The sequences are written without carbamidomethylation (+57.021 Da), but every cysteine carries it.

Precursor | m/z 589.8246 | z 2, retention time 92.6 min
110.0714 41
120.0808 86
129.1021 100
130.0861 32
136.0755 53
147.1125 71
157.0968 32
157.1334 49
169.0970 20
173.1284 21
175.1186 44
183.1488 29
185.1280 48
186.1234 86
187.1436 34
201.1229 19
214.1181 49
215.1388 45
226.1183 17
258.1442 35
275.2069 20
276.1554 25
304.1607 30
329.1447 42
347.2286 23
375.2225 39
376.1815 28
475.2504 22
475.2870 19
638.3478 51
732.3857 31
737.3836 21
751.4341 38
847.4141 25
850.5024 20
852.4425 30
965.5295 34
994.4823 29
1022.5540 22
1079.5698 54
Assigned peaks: 147.1125 -> y1 +K, 347.2286 -> y3 +SL, 475.2870 -> y4 +Q, 638.3478 -> y5 +Y, 751.4341 -> y6 +L, 850.5024 -> y7 +V, 965.5295 -> y8 +D, 1022.5540 -> y9 +G, 1079.5698 -> y10 +G, 157.0968 -> b2 +VG, 214.1181 -> b3 +G, 329.1447 -> b4 +D, 130.0861 -> y1-NH3, 129.1021 -> a2, 186.1234 -> a3, 173.1284 -> SL-CO internal, 201.1229 -> SL internal, 136.0755 -> Imm-Y
Proposed peptide: VGGDVLYQSLK (99%)
PTMs: none
Chemical formula: C53H87N13O17
Monoisotopic mass: 1177.6343 Da
Mass error: +0.3 ppm
Intensity explained: 51%
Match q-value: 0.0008
Precursor neutral mass: 1177.635 Da
Order not shown by the fragments: S9-L10

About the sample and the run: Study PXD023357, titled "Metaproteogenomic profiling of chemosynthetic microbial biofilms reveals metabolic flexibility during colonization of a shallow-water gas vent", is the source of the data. Metaproteogenomic study of filamentous chemosynthetic microbial biofilms at a shallow-water CO2/H2S gas vent, comparing a young biofilm (grown 4 days on glass slides) with an established filament community on rocks. One sample of each stage was analysed by label-free metaproteomics, with metagenomes used for protein identification. Digestion was done with trypsin.